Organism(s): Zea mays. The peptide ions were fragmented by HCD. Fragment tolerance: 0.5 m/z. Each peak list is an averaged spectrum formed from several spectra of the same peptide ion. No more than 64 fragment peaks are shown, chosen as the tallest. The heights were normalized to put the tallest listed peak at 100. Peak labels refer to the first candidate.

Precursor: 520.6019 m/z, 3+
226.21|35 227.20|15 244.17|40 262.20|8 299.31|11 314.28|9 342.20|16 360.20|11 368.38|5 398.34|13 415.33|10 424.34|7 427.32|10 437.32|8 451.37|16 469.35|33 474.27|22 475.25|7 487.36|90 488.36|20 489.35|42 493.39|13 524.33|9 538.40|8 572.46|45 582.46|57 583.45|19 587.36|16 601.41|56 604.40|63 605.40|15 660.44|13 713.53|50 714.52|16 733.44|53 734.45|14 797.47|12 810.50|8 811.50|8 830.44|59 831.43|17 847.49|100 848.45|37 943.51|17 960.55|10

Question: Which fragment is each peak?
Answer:
y4 489.35
y5 604.40
y6 733.44
y7 847.49
y7^2 424.34
y8 960.55
b5 487.36
b7 713.53
y5-NH3 587.36
y7-H2O^2 415.33
y8-NH3 943.51
b5-H2O 469.35
b6-H2O 582.46
b8-NH3 810.50
a6 572.46
b5+i 488.36
y5+i 605.40
b7+i 714.52
y6+i 734.45
y7+i 848.45

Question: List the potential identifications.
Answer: KGTAELLNEDDLNK (almost certain)

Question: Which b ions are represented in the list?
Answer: b5 and b7.

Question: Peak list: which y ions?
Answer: y4, y5, y6, y7 and y8.

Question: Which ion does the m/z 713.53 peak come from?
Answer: That peak, m/z 713.53, is b7: the first 7 residues (KGTAELL), charge 1+.

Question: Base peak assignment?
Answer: Ion y7 is the peak at m/z 847.49: the last 7 residues (NEDDLNK), charge 1+.